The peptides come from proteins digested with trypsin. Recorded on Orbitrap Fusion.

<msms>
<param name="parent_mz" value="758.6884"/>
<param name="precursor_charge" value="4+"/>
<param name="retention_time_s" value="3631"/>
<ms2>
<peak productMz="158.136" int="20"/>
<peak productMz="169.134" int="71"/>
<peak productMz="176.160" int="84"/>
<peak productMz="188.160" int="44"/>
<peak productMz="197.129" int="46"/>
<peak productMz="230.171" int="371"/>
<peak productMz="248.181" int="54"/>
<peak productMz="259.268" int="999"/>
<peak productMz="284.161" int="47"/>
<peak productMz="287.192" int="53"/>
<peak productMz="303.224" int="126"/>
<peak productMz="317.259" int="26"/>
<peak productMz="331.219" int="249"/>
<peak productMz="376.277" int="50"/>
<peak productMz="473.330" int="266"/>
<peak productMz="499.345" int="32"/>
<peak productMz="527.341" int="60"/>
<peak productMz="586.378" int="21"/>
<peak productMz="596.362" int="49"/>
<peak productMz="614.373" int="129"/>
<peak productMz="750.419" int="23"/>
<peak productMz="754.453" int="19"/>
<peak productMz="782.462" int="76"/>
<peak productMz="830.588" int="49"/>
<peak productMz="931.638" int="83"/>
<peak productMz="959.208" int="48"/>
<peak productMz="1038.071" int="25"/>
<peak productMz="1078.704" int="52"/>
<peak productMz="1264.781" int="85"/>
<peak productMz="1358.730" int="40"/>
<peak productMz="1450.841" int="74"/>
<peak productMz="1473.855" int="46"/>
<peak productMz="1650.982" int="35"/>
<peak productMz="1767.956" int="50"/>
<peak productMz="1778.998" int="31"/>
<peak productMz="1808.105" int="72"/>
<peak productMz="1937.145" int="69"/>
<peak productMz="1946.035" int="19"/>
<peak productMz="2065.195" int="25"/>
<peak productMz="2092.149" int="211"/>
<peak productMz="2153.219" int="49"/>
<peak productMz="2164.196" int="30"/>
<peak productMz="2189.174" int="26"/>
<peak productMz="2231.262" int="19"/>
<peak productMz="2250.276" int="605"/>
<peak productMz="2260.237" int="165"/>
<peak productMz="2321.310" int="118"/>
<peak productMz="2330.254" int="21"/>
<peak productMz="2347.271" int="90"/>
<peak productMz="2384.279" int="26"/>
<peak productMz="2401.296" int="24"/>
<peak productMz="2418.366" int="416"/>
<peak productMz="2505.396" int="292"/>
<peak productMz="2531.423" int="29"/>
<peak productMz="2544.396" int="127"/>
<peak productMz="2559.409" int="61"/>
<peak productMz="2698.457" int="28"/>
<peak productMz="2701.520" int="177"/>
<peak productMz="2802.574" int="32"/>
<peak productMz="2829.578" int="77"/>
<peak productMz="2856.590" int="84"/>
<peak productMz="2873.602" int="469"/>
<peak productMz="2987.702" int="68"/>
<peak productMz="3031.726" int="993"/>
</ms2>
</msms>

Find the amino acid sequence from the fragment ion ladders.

A precursor at m/z 758.6884 with charge 4+ means a neutral mass of 3030.724 Da.

y ladder, starting at 19.018 for water plus a proton, read from the C-terminus:
y1 376.277: +357.259 = K(+229.16)
y2 473.330: +97.053 = P
y3 830.588: +357.258 = K(+229.16)
y4 931.638: +101.050 = T
y5 1078.704: +147.066 = F
y6 1264.781: +186.077 = W
y 1450.841: +186.060 = a gap that fits W, or A + D, or E + G (order open)
y 1808.105: +357.264 = K(+229.16)
y 1937.145: +129.040 = E
y 2153.219: +216.074 = a gap that fits D + T, or E + S (order open)
y 2250.276: +97.057 = P
y 2321.310: +71.034 = A
y 2418.366: +97.056 = P
y 2505.396: +87.030 = S
y 2701.520: +196.124 = a gap that fits P + V (order open)
Going from the last y ion to the whole peptide (MH+): 330.21 = T with the terminal +229.16

Stepping through the b ions from the N-terminus, beginning from a proton (1.007):
b1 331.219: +330.212 = T with the terminal +229.16
b3 527.341: +196.122 = a gap that fits P + V (order open)
b4 614.373: +87.032 = S
b6 782.462: +168.089 = a gap that fits A + P (order open)
b 1767.956: +985.494 = unidentified residues
b 2559.409: +791.453 = unidentified residues
MH+ less water exceeds the last b ion by 454.31, corresponding to a gap that fits K(+229.16) + P (order open)

Combined: [TMT6plex]-T[gap 196.122]SPAP[gap 216.074]EK[TMT6plex][gap 186.060]WFTK[TMT6plex]PK[TMT6plex]. These steps give only the mass of each gap.

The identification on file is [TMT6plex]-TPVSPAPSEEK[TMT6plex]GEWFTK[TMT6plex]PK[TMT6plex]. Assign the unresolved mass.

Gap 196.122 -> PV (196.121)
Gap 216.074 -> SE (216.075)
Gap 186.060 -> GE (186.064)
The peptide's calculated mass is 3030.720 Da.

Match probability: 99%
Annotated peaks: 376.277 is y1 | 473.330 is y2 | 830.588 is y3 | 931.638 is y4 | 1078.704 is y5 | 1264.781 is y6 | 1450.841 is y8 | 1808.105 is y9 | 1937.145 is y10 | 2153.219 is y12 | 2250.276 is y13 | 2321.310 is y14 | 2418.366 is y15 | 2505.396 is y16 | 2701.520 is y18 | 331.219 is b1 | 527.341 is b3 | 614.373 is b4 | 782.462 is b6 | 1767.956 is b13 | 2559.409 is b17 | 596.362 is b4-H2O | 303.224 is a1 | 499.345 is a3 | 586.378 is a4 | 2531.423 is a17 | 3031.726 is precursor | 169.134 is internal PV-CO | 197.129 is internal PV | 284.161 is internal PVS | 230.171 is whole tag